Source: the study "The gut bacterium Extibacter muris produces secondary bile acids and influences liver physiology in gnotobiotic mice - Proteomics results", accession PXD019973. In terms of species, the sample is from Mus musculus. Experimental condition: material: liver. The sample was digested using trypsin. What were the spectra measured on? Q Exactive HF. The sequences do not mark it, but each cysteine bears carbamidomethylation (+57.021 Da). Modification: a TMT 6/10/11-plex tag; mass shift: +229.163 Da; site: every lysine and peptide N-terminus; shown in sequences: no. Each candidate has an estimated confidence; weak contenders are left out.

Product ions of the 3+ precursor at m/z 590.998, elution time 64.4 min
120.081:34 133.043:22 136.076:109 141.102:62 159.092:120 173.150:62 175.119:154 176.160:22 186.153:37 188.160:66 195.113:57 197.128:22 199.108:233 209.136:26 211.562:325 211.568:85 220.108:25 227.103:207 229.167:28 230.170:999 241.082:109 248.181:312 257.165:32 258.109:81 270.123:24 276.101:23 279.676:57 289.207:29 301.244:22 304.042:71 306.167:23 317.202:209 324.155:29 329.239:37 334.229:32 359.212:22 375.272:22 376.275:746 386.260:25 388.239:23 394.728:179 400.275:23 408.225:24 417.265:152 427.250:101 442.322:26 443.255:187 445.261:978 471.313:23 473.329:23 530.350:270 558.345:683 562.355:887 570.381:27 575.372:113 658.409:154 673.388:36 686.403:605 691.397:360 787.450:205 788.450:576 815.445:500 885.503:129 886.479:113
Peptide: SQLQEAPPEWK
Estimated confidence: high, 99%
Formula: C75[13C]8H129N17[15N]2O23
Share of listed intensity explained: 80%
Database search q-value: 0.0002
Source protein: Fibrinogen alpha chain (Fga, E9PV24)
Protein positions: 240-250
Protein's organism: Mus musculus
Order taken from the database: none
Identified fragments:
120.081 34 ?
133.043 22 ?
136.076 109 ?
141.102 62 ?
159.092 120 Imm-W
173.150 62 ?
175.119 154 ?
176.160 22 ?
186.153 37 ?
188.160 66 ?
195.113 57 int(PP)
197.128 22 ?
199.108 233 int(PE-CO)
209.136 26 ?
211.562 325 ?
211.568 85 ?
220.108 25 ?
227.103 207 int(PE)
229.167 28 ?
230.170 999 intact tag
241.082 109 ?
248.181 312 ?
257.165 32 ?
258.109 81 int(QE)
270.123 24 ?
276.101 23 ?
279.676 57 ?
289.207 29 a1
301.244 22 ?
304.042 71 ?
306.167 23 ?
317.202 209 b1
324.155 29 int(PPE)
329.239 37 ?
334.229 32 ?
359.212 22 ?
375.272 22 ?
376.275 746 y1
386.260 25 ?
388.239 23 ?
394.728 179 y4^2
400.275 23 ?
408.225 24 ?
417.265 152 a2
427.250 101 b2-H2O
442.322 26 ?
443.255 187 y5^2
445.261 978 b2
471.313 23 ?
473.329 23 ?
530.350 270 a3
558.345 683 b3
562.355 887 y2
570.381 27 ?
575.372 113 ?
658.409 154 a4
673.388 36 y3-H2O
686.403 605 b4
691.397 360 y3
787.450 205 a5
788.450 576 y4
815.445 500 b5
885.503 129 y5
886.479 113 b6